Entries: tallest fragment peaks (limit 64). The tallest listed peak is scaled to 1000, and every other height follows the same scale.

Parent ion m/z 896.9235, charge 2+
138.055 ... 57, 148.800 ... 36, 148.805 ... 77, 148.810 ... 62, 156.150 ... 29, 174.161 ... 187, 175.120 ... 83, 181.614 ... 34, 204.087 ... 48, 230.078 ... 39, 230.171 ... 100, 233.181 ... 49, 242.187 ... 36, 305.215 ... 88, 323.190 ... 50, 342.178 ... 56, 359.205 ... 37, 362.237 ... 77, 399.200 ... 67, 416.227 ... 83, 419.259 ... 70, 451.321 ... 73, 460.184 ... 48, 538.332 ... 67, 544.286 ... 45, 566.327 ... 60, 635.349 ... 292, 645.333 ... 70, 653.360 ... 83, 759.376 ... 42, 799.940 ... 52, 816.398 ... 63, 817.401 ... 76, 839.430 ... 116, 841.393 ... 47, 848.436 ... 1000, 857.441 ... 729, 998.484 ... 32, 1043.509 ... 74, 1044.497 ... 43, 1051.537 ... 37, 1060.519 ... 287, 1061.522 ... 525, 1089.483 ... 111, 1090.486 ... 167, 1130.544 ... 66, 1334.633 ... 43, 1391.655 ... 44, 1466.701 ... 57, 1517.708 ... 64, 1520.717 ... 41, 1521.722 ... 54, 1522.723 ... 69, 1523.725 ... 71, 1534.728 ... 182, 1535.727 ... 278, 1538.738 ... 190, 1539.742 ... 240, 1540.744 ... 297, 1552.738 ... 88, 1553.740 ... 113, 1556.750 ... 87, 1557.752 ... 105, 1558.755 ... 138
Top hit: (tmtpro)-GGFS(ph)PFGNTQGPSR
Confidence in the match: 99%
Also possible: -
Molecular formula: C69[13C]7H115N20[15N]2O26P
Explained intensity: 19%
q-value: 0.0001
From protein: Rab3 GTPase-activating protein non-catalytic subunit (Rab3gap2, Q8BMG7)
Position in protein: 445-458
Species: Mus musculus
Residues whose order the peaks leave open: P5-F6, P12-S13
Ion assignments:
635.349 → b4-H3PO4+
1060.519 → y10+
305.215 → cleaved tag
175.120 → y1+
416.227 → y4+
362.237 → b1+
419.259 → b2+
645.333 → y6+
538.332 → a3+
399.200 → y4-NH3+
816.398 → y8+
566.327 → b3+
342.178 → y3-NH3+
544.286 → y5+
759.376 → y7+
359.205 → y3+

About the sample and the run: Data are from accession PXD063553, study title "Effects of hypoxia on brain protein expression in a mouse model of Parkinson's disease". The sample originates from Mus musculus. Experimental condition: strain: C57BL/6J; material: substantia nigra; extract: phosphopeptide enrichment (Fe-NTA); method: TMTpro multiplex, Orbitrap LC-MS/MS; mixed conditions: alpha-synuclein monomer or preformed fibril injection, normoxia (21% oxygen) or hypoxia (11% oxygen). Enzyme: trypsin. The technique used to fragment the peptides was HCD.